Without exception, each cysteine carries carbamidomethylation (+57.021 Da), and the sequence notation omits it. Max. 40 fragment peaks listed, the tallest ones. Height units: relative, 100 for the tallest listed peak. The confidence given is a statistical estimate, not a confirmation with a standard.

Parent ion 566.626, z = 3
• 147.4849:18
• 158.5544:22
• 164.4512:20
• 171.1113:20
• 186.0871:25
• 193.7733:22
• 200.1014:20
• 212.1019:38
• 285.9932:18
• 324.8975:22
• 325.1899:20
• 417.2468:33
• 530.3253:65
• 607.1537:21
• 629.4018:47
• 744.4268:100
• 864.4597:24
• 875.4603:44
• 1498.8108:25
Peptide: GQPNLNAQMDVLLER
Certainty: 0.90
Modifications: none | Molecular formula: C71H120N22O24S | Bond coverage: 6 of 14 | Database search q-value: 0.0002 | Protein: rRNA-processing protein FYV7 (CELE_F10E9.11, Q95QL6) | Residues: 84-98 | Protein's organism: Caenorhabditis elegans | Precursor neutral mass: 1696.856 Da | Order not shown by the fragments: G1-Q2, P3-Q8, L13-R15
Fragment matches:
417.2468 → y3
530.3253 → y4
629.4018 → y5
744.4268 → y6
875.4603 → y7
186.0871 → b2
200.1014 → internal AQ
212.1019 → internal PN
325.1899 → internal PNL

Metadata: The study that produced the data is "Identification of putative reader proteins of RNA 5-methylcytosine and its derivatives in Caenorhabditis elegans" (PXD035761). The biological material was derived from Caenorhabditis elegans. RNA pulldown study to find proteins that read 5-methylcytosine (m5C) and its oxidised derivatives (hm5C, hm5Cm, f5C) in C. elegans. Biotinylated RNA baits carrying modified cytosines in single-strand, double-strand and loop contexts were incubated with whole-worm lysates from gravid adults, with beads-only and unmodified-C baits as controls, in biological triplicate. The sample: material: whole worm lysate, RNA bait pulldown; time: gravid adult; medium: NGM plates with E. coli HB101. Digested with trypsin. For these measurements the instrument was Q Exactive. These are deconvoluted peaks, so an ion of higher charge, the precursor included, can appear at its 1+ m/z.